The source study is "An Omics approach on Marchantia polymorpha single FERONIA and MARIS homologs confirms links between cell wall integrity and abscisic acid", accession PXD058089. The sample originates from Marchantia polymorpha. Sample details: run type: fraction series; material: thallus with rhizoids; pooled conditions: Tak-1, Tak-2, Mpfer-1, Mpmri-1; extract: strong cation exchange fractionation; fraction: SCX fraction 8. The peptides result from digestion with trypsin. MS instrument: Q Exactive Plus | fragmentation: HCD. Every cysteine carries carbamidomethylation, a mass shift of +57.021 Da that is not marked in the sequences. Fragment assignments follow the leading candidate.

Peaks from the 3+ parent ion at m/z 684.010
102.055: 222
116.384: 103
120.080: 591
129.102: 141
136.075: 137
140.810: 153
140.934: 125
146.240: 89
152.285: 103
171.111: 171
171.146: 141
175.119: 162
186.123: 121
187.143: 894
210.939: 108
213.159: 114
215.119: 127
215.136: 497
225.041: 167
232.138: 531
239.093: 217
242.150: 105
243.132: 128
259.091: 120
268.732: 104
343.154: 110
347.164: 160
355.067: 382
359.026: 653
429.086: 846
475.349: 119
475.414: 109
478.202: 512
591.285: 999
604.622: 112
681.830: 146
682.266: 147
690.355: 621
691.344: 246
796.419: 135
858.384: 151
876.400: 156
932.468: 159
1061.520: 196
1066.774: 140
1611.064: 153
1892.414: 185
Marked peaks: 175.12: y1 +R | 232.14: y2 +G | 347.16: y3 +D | 478.20: y4 +M | 591.29: y5 +L | 690.36: y6 +V | 1061.52: y9 +EEL | 215.14: b2 +TI | 876.40: b9 | 858.38: b9-H2O | 187.14: a2 | 171.11: int(GL) | 213.16: int(LV) | 242.15: int(AGL) | 243.13: int(LE) | 259.09: int(EE) | 102.06: E immonium | 120.08: F immonium
Best candidate: TIFDAAEAGLEELVLMDGR 0.99
Modified residues: none
Chemical formula: C89H144N22O31S
Monoisotopic mass: 2049.0089 Da
Bonds covered: 9 of 18
Observed mass: 2049.008 Da
Residues whose order the peaks leave open: T1-I2, F3-G9, E11-L13